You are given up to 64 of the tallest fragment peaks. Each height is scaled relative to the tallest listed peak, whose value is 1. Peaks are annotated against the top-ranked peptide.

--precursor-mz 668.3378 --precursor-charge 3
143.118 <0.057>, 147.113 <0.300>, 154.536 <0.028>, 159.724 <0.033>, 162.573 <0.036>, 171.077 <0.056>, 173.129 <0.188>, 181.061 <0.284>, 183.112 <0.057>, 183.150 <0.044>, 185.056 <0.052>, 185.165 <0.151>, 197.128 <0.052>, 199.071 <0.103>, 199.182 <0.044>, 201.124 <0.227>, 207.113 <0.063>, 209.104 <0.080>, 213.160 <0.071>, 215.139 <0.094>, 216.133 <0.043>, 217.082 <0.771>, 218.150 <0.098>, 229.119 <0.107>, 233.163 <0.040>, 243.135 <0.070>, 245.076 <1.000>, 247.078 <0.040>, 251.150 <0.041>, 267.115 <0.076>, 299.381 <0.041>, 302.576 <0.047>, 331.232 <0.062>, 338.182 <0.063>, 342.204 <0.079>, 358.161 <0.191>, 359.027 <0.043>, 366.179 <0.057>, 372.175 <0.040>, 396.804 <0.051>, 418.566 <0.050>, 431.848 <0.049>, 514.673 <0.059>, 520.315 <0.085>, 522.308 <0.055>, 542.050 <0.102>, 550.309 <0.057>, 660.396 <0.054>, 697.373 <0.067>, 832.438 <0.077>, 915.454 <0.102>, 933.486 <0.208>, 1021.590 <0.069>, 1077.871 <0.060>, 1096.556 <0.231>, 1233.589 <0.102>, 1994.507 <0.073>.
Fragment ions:
147.113	y1
218.150	y2
331.232	y3
660.396	y6
832.438	y8
933.486	y9
1096.556	y10
1233.589	y11
245.076	b2
358.161	b3
201.124	y2-NH3
217.082	a2
185.165	internal IV-CO
209.104	internal AH
213.160	internal IV
215.139	internal EI-CO
229.119	internal VE
243.135	internal EI
342.204	internal EIV
Suggested sequence: DEIVELAHYTGDSLELAK
Posterior probability: 99%
Modified residues: none | Chemical formula: C88H139N21O32 | Cleavages seen: 10 of 17 | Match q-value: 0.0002 | Measured neutral mass: 2001.992 Da | Residues whose order the peaks leave open: D1-E2, V4-A7, G11-D12, S13-E15

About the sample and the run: Sample conditions: organism: Helicobacter pylori. Digestion protease: trypsin.